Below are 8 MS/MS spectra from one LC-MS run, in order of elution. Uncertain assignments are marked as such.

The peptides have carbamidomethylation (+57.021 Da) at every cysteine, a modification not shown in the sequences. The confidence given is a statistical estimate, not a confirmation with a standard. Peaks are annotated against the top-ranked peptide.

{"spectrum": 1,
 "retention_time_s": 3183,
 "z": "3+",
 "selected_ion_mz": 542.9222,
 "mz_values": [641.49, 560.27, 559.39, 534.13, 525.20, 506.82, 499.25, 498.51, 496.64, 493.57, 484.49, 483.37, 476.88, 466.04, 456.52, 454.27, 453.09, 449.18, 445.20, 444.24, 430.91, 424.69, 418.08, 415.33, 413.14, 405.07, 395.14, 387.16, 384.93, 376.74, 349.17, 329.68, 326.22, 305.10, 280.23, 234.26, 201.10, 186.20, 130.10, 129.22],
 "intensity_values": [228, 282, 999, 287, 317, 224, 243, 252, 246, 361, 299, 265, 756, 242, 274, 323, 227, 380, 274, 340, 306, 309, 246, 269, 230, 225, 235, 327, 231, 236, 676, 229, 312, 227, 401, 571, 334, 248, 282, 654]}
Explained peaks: y2 at 234.26, y3 at 349.17, y5 at 559.39, y5++ at 280.23, y8++ at 424.69, b3 at 387.16, y1-H2O at 129.22, b7-H3PO4++ at 384.93, b8++ or b4 at 484.49, y5 isotope at 560.27
Leading candidate: TERPQS[+79.9663]STTPIDSK
Certainty: 0.30
Other contenders: TERPQSSTT[+79.9663]PIDSK (0.30); TERPQSS[+79.9663]TTPIDSK (0.25); TERPQSST[+79.9663]TPIDSK (0.10)
The peaks do not settle the modification site.

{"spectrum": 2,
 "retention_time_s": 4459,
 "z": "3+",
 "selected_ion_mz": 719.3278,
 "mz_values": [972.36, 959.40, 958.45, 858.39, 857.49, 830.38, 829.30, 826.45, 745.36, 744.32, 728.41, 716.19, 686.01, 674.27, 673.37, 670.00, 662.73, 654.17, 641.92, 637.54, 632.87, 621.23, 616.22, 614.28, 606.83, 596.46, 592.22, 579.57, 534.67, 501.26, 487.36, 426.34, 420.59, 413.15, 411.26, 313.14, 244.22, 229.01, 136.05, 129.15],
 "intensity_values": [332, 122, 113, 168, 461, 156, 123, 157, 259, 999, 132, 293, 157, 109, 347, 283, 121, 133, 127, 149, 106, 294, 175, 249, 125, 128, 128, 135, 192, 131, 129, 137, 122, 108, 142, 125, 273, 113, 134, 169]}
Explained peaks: y2 at 244.22, y3 at 411.26, y7 at 826.45, b5 at 501.26, b6 at 616.22, b7 at 673.37, b8 at 744.32, b10 at 972.36, y3-H3PO4 at 313.14, y4-H3PO4 at 426.34, y7-H3PO4 at 728.41, y9-H3PO4 at 958.45, a1 or y1-H2O at 129.15, b9 or y8-H3PO4 at 857.49, b7 isotope at 674.27, b8 isotope at 745.36
Leading candidate: RTAGDDGALDQTENTSIS[+79.9663]PK
Certainty: 0.98
Monoisotopic mass: 2154.9430 Da
Share of listed intensity explained: 52%
Cleavages seen: 8 of 19
Residues the ladder does not order: R1-D5, L9-D10, Q11-E13, N14-I17, P19-K20

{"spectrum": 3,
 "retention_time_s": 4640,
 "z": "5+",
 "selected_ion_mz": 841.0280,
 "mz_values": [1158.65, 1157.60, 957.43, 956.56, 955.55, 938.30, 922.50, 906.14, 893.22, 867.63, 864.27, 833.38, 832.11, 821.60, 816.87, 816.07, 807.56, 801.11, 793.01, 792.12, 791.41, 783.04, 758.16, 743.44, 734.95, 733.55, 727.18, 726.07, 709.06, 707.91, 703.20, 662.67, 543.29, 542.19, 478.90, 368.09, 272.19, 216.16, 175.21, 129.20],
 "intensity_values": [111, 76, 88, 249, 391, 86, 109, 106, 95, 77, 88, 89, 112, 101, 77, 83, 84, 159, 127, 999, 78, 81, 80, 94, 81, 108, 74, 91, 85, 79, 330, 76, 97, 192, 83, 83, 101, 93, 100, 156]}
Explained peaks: y1 at 175.21, y5 at 542.19, y9 at 955.55, y11 at 1157.60, y22+++ at 792.12, b2 at 216.16, b7 at 807.56, prec-H3PO4^5 at 821.60, y9 isotope at 956.56
Leading candidate: SKTS[+79.9663]PIISTAHTPQQVAQS[+79.9663]PKAPAQETVTTPTSKPAQAR
Certainty: 0.15
Other contenders: SKTSPIISTAHT[+79.9663]PQQVAQS[+79.9663]PKAPAQETVTTPTSKPAQAR (0.10); SKTS[+79.9663]PIISTAHT[+79.9663]PQQVAQSPKAPAQETVTTPTSKPAQAR (0.05); SKTS[+79.9663]PIISTAHTPQQVAQSPKAPAQET[+79.9663]VTTPTSKPAQAR (0.05)
The peaks do not settle the modification site.

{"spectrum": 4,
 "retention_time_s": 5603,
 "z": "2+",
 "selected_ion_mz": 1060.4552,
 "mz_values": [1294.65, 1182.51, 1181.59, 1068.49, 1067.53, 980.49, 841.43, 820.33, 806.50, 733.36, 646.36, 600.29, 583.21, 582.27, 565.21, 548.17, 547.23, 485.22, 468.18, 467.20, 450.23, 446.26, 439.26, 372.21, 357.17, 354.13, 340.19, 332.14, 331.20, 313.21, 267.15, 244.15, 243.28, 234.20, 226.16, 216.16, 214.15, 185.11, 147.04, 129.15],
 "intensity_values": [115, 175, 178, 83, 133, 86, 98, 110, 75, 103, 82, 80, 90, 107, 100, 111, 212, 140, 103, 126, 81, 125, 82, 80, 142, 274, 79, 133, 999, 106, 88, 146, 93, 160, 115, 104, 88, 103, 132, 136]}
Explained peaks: y2 at 234.20, y3 at 331.20, y4 at 446.26, y5 at 547.23, y6 at 646.36, y7 at 733.36, y8 at 820.33, y9 at 980.49, y10 at 1067.53, y11 at 1181.59, y12 at 1294.65, b5 at 583.21, y1-H2O at 129.15, y2-H2O at 216.16, y3-H2O at 313.21, y11-H2O++ at 582.27, b3-H3PO4 at 244.15, b4-H3PO4 at 372.21, b5-H3PO4 at 485.22, b5-H2O at 565.21, b6-H3PO4 at 600.29, b8-H3PO4 at 841.43, y1 or a2 at 147.04, y10 isotope at 1068.49
Leading candidate: SSS[+79.9663]QLDQLNSCSSVTDPSK
Certainty: 0.55
Other contenders: SS[+79.9663]SQLDQLNSCSSVTDPSK (0.30); S[+79.9663]SSQLDQLNSCSSVTDPSK (0.15)
The peaks do not settle the modification site.

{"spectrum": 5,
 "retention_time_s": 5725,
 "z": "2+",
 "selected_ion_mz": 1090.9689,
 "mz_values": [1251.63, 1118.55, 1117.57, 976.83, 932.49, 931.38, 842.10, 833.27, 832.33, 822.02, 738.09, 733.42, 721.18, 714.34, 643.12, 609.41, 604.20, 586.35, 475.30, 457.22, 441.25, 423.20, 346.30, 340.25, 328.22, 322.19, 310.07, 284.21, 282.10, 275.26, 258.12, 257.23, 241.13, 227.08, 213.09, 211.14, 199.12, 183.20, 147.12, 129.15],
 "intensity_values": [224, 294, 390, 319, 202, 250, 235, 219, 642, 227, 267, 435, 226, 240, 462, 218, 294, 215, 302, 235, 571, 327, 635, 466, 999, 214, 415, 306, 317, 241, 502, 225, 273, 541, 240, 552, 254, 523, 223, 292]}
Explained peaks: y1 at 147.12, y2 at 275.26, y3 at 346.30, y4 at 475.30, y5 at 604.20, y6 at 733.42, y7 at 832.33, y10 at 1117.57, b2 at 211.14, b3 at 340.25, b4 at 441.25, y1-H2O at 129.15, y2-H2O at 257.23, y3-H2O at 328.22, y4-H2O at 457.22, y5-H2O at 586.35, y15-H3PO4++ at 822.02, b3-H2O at 322.19, b4-H2O at 423.20, b12-H3PO4 at 1251.63, a2 at 183.20, b8-H2O or y8 at 931.38, y7 isotope at 833.27, y10 isotope at 1118.55
Leading candidate: LPETPS[+79.9663]DEDGEVVEEEAQK
Certainty: 0.75
Other contenders: LPET[+79.9663]PSDEDGEVVEEEAQK (0.25)
The peaks do not settle the modification site.

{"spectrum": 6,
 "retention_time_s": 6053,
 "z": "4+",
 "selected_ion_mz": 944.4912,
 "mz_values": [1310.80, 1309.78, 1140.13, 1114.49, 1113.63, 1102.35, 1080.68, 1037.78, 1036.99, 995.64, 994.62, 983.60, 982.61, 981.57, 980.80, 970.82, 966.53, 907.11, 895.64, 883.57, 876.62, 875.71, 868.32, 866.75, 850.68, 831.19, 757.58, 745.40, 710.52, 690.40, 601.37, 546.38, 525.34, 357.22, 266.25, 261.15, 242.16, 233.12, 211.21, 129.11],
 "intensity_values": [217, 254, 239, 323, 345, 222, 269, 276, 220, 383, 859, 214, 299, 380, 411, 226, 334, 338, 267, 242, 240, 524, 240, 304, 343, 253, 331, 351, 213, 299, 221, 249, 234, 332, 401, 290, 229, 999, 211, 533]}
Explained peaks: y3 at 357.22, y9 at 966.53, y10 at 1080.68, y26+++ at 895.64, y28+++ at 970.82, b2 at 261.15, b5 at 601.37, b9 at 994.62, b10++ at 546.38, b18++ at 875.71, b20++ at 980.80, b21++ at 1036.99, y1-H2O at 129.11, y2-H2O at 242.16, y5-H3PO4 at 525.34, y7-H3PO4 at 710.52, y11-H3PO4 at 1113.63, y13-H3PO4 at 1309.78, b23-H3PO4+++ at 757.58, a2 at 233.12, y33+++ or b34-H3PO4+++ at 1140.13, b9 isotope at 995.64
Leading candidate: FIPSRPAPKPPSSASASAPIIKS[+79.9663]PVMNSAANVS[+79.9663]PLK
Certainty: 0.75

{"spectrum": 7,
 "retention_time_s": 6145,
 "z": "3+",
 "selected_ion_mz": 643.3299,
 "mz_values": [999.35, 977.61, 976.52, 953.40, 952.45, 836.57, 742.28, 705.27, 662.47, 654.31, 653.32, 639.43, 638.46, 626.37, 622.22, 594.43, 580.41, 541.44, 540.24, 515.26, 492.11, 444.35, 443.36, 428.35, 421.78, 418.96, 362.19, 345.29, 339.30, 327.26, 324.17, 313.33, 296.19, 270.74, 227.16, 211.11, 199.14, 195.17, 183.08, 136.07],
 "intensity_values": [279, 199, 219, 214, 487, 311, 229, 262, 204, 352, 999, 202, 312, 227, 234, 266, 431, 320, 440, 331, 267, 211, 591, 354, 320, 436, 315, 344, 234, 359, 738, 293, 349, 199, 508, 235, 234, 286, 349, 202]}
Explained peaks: y3 at 345.29, y6 at 742.28, y8 at 952.45, y11++ at 638.46, b3 at 443.36, b4 at 540.24, b4++ at 270.74, b5 at 653.32, b8 at 976.52, y4-H3PO4 or y7++ at 428.35, b3 isotope at 444.35, b5 isotope at 654.31, y8 isotope at 953.40
Leading candidate: KWQPLPPEPLDTT[+79.9663]PTK
Certainty: 0.75
Other contenders: KWQPLPPEPLDT[+79.9663]TPTK (0.20)
The peaks do not settle the modification site.

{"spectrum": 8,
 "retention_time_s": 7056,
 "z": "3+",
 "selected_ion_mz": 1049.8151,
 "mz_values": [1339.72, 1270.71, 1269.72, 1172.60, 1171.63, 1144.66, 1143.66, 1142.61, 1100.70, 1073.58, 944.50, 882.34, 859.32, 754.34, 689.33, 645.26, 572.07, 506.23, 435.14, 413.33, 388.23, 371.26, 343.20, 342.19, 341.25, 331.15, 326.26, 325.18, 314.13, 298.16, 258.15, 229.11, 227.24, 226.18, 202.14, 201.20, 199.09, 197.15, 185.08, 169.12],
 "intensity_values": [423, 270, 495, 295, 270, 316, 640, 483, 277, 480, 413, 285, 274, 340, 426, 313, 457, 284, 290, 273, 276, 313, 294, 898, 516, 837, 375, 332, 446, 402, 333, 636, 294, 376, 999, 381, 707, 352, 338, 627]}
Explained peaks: y3 at 388.23, y5 at 645.26, y8 at 944.50, y9 at 1073.58, y10 at 1172.60, y11 at 1269.72, b2 at 202.14, b3 at 331.15, b2-NH3 at 185.08, b3-NH3 at 314.13, y11 isotope at 1270.71
Leading candidate: SNEFGDSSES[+79.9663]SVRESSIPVEGELEQLQK
Certainty: 0.20
Other contenders: SNEFGDSSESSVRES[+79.9663]SIPVEGELEQLQK (0.15); SNEFGDSSESSVRESS[+79.9663]IPVEGELEQLQK (0.15); SNEFGDSSESS[+79.9663]VRESSIPVEGELEQLQK (0.15)
The peaks do not settle the modification site.

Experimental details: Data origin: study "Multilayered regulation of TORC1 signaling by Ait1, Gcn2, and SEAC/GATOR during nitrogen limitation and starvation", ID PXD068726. Sample species: Saccharomyces cerevisiae. Peptides were generated by digestion with trypsin. The data come from Orbitrap Fusion Lumos. Fragment masses are of low resolution, good to about 0.5 m/z.